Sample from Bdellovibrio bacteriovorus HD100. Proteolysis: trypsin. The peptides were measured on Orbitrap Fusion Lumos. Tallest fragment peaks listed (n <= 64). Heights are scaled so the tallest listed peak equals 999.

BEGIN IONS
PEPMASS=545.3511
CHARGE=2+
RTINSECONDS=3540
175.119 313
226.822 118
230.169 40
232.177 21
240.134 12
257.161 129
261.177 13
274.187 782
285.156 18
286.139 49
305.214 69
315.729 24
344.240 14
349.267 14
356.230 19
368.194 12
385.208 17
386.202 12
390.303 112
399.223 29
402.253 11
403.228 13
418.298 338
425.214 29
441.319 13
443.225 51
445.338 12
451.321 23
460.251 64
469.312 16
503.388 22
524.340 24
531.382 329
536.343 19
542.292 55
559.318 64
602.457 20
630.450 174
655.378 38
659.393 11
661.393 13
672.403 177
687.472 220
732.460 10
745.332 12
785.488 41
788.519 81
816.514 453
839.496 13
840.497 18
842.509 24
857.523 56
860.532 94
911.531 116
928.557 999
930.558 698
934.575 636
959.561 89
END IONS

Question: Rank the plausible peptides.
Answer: (+304.21)-IIVGEVR (confidence 99%)

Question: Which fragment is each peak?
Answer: 175.119 -> y1+; 257.161 -> y2-NH3+; 274.187 -> y2+; 286.139 -> int VGE; 305.214 -> tag ion; 385.208 -> int VGEV; 386.202 -> y3-NH3+; 390.303 -> a1+; 399.223 -> int IVGE; 403.228 -> y3+; 418.298 -> b1+; 443.225 -> y4-NH3+; 460.251 -> y4+; 503.388 -> a2+; 531.382 -> b2+; 536.343 -> parent-H2O++; 542.292 -> y5-NH3+; 559.318 -> y5+; 602.457 -> a3+; 630.450 -> b3+; 655.378 -> y6-NH3+; 672.403 -> y6+; 687.472 -> b4+; 788.519 -> a5+; 816.514 -> b5+

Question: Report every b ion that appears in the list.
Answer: b1, b2, b3, b4 and b5.

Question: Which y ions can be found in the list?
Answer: y1, y2, y3, y4, y5 and y6.

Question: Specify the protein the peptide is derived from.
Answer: Pilus assembly protein (AZI87_10410, A0A162H3F4), residues 221 to 227 (shared; other genes: 3).